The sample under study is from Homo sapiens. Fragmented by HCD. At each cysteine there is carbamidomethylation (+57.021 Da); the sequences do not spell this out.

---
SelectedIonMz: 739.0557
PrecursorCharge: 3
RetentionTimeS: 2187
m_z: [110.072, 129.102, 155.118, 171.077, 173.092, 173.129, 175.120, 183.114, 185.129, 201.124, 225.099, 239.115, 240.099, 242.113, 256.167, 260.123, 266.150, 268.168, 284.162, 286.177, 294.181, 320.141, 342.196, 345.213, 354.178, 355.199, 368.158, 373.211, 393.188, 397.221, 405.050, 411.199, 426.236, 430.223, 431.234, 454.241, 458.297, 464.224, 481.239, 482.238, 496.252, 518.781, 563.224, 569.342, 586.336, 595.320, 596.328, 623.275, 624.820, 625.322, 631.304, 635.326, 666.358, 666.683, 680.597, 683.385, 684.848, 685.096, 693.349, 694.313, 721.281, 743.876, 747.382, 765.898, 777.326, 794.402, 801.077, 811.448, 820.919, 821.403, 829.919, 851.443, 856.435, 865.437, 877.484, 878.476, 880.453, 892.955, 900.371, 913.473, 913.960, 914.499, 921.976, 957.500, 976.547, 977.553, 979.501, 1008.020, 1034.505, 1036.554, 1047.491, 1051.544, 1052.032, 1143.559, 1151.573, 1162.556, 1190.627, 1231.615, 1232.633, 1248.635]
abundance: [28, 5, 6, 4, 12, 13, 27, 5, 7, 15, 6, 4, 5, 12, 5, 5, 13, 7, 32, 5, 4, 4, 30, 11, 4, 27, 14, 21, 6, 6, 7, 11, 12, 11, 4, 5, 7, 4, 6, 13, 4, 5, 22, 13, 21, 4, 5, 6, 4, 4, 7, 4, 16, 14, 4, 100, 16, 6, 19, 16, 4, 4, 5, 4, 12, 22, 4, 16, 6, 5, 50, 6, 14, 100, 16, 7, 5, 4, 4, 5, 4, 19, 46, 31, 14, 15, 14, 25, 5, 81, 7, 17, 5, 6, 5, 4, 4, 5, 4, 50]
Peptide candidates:
1) LSTALAATTHPGPQ[Deamidated]QPPVGASRG, 50%
2) LSTALAATTHPGPQQ[Deamidated]PPVGASRG, 50%
Taxon: Homo sapiens; Neutral mass: 2214.145 Da
Peak assignments for the first candidate: y18++ (865.437), y13 (1248.635), y17++ (829.919), y19++ (921.976), b3-H2O (284.162), y20++ (957.500), immonium H (110.072), b4-H2O (355.199), y21++ (1008.020), y16++ (794.402), b4 (373.211), y14++ (693.349), y22++ (1051.544), y14-NH3++ (684.848), b2 (201.124), y18-H2O++ (856.435), y10-H2O (979.501), a2 (173.129), STA-H2O internal (242.113), TA internal (173.092), ATTH internal (411.199), a4 (345.213), AL internal (185.129), TAL-H2O internal (268.168), y9-NH3 (851.443), THPG internal (393.188), y17-H2O++ (820.919), y17-NH3++ (821.403), y12 (1151.573), TAL internal (286.177), b19++ (913.473), ALA internal (256.167), y13-NH3 (1231.615), STA internal (260.123), b2-H2O (183.114), y15++ (743.876), PPV internal (294.181), y13++ isotope (625.322), y13++ (624.820), TH internal (239.115)